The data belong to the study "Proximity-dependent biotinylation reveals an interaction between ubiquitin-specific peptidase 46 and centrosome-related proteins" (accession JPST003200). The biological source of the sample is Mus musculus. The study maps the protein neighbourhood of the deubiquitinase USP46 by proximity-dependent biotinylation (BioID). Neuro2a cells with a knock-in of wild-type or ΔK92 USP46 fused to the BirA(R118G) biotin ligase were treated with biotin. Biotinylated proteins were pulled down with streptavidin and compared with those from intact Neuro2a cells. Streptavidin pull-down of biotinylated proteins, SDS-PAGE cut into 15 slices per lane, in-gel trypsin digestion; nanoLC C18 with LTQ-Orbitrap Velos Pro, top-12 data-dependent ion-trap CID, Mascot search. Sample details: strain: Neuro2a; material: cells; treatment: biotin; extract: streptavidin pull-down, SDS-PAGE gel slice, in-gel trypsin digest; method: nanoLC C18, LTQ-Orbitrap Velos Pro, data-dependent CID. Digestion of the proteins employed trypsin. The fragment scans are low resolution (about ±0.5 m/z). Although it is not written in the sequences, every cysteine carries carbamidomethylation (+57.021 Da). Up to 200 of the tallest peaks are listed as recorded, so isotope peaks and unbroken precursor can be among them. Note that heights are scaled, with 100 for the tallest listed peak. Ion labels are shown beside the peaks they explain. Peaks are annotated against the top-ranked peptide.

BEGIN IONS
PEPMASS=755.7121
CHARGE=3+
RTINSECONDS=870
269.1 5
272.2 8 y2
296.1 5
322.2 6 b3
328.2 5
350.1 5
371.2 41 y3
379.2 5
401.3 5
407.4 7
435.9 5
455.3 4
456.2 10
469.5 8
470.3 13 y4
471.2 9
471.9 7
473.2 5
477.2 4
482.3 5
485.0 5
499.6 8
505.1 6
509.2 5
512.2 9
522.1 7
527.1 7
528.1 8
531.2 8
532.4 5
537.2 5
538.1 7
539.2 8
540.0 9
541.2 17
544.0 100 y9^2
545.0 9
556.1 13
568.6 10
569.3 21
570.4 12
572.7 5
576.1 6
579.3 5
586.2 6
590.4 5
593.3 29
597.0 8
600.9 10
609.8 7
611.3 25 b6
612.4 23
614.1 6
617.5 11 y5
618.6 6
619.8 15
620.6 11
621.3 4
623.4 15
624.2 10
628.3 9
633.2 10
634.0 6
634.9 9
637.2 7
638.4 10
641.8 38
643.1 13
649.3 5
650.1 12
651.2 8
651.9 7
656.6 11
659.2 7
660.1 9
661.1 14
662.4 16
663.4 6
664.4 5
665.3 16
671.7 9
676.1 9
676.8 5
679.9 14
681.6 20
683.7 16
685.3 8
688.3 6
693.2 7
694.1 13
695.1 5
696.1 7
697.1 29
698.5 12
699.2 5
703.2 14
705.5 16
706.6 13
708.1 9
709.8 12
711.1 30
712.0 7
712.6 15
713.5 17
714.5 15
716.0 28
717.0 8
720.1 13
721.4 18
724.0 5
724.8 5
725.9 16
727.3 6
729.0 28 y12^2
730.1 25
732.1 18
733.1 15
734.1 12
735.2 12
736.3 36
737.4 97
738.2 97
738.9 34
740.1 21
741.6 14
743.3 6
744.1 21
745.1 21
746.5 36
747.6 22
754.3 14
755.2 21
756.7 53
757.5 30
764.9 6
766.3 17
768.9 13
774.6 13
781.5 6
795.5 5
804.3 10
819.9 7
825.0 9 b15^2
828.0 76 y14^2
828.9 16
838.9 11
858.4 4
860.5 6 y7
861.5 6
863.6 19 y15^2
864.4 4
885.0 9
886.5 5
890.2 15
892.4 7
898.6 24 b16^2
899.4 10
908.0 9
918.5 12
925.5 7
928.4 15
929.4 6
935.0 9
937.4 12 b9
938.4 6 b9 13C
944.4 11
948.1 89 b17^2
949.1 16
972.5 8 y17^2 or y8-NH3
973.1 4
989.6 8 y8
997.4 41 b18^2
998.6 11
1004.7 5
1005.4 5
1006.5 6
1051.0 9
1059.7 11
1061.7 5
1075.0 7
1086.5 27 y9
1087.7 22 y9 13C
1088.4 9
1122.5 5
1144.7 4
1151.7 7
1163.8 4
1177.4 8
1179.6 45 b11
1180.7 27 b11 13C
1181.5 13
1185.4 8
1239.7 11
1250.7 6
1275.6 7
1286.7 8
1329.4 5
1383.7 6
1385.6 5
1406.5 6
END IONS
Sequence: TGYFAAPTQLEPEDQFVVPR, 99%
Modifications: none
Share of listed intensity explained: 24%
Bonds covered: 12 of 19
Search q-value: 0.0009
Source protein: PH domain leucine-rich repeat-containing protein phosphatase 2 (Phlpp2, Q8BXA7)
Location: 1263-1282
Organism: Mus musculus
Measured neutral mass: 2264.114 Da
Order not fixed by the main ion series: T1-Y3, F4-A5, P7-T8, L10-E11, D14-Q15, P19-R20